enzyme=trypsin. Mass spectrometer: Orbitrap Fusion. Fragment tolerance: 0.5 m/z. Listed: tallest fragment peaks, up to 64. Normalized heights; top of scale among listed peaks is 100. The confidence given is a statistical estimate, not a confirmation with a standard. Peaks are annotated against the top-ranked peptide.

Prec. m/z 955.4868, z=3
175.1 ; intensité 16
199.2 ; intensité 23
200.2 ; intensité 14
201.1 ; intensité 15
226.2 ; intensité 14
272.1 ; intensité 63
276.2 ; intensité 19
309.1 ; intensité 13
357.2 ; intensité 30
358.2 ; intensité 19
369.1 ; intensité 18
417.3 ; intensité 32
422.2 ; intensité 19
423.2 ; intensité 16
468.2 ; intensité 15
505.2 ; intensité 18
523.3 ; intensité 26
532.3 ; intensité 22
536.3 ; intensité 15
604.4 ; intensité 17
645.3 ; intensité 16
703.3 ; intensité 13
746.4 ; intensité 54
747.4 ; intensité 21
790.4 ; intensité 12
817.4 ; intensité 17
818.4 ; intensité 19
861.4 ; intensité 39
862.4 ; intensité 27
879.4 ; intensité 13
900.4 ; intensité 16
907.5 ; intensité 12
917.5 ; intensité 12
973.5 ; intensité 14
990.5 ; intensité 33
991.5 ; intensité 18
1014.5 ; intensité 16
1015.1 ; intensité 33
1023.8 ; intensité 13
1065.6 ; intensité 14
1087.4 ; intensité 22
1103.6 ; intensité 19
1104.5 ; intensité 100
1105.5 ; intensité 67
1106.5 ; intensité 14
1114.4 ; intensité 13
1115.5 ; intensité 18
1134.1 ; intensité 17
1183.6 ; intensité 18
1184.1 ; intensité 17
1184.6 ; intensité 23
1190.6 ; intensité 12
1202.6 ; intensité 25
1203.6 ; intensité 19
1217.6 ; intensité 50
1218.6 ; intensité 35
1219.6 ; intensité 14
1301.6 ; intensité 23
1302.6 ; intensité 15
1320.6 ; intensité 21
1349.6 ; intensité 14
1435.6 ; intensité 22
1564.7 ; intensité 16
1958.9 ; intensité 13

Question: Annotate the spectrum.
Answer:
mz,ion
175.1,y1
417.3,y3
532.3,y4
645.3,y5
746.4,y6
861.4,y7
990.5,y8
1104.5,y9
1217.6,y10
1435.6,y12
272.1,b3
907.5,b10
1103.6,b12
1202.6,b13
1301.6,b14
973.5,y8-NH3
1087.4,y9-NH3
468.2,b5-H2O
1184.6,b13-H2O
879.4,a10
357.2,a4 or b8++
747.4,y6 iso1
862.4,y7 iso1
991.5,y8 iso1
1105.5,y9 iso1
1203.6,b13 iso1
1218.6,y10 iso1
1302.6,b14 iso1

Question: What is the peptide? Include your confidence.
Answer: VGDITIGGGHPVVVQSMINEDTLDIER [confident]

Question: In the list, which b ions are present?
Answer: b3, b10, b12, b13 and b14.

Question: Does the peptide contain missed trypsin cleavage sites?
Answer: No missed sites.

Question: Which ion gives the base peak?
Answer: Peak at m/z 1104.5, assigned y9: the last 9 residues (NEDTLDIER), charge 1+.